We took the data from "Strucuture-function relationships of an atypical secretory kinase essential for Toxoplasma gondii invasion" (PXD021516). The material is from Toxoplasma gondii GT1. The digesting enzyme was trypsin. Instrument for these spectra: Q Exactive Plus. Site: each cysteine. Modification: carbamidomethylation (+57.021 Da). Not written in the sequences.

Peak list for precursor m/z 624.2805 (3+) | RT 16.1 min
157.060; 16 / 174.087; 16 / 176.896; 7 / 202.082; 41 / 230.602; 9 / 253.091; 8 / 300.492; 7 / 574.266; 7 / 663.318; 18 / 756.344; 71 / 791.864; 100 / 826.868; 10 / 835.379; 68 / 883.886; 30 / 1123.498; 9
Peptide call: NSSAGEENERGPGAGPGER
Match probability: 60%
Ion assignments:
  174.087 a2
  202.082 b2
  663.318 y13++
  756.344 y15++
  791.864 y16++
  826.868 y17-NH3++
  835.379 y17++